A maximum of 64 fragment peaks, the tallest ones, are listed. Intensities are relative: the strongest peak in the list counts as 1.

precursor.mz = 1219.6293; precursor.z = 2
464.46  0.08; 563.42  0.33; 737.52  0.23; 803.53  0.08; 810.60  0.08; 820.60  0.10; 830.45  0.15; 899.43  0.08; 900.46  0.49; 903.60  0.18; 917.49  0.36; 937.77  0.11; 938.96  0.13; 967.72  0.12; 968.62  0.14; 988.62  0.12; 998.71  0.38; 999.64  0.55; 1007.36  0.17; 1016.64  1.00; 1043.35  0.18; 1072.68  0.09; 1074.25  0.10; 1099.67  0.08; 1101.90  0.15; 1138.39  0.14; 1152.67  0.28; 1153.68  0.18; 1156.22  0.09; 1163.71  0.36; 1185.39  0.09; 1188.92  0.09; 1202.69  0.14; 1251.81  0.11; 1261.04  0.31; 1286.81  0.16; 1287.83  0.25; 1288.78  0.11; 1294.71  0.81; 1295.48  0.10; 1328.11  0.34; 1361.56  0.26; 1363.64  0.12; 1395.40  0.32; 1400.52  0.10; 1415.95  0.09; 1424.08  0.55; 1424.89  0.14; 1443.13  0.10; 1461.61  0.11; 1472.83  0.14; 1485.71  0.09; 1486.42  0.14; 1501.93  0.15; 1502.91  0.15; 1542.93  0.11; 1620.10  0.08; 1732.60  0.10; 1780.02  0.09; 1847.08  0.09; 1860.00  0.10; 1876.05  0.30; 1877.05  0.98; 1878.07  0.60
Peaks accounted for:
464.46	y4
820.60	y7
967.72	y8
1152.67	y10
1251.81	y11
1501.93	y13
1876.05	y16
1007.36	y17^2
563.42	b6
1286.81	b12
803.53	y7-NH3
1153.68	y10 iso1
1502.91	y13 iso1
Leading candidate: AGLLAHPNYSYVGQFLNELGFK (90%)
PTMs: none
Molecular formula: C115H168N28O31
Calculated mass: 2437.2430 Da
Precursor error: +0.4 ppm
Matched intensity: 16%
Taxon: Staphylococcus aureus
Observed mass: 2437.244 Da

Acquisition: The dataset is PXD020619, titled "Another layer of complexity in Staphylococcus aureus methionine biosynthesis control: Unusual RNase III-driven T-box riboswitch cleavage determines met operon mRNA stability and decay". The biological source of the sample is Staphylococcus aureus subsp. aureus str. Newman. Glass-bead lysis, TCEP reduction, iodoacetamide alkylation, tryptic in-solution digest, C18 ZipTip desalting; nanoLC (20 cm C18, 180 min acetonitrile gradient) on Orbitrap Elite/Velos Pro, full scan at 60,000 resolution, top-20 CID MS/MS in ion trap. The digest was prepared with trypsin. Fragment tolerance: 0.5 m/z.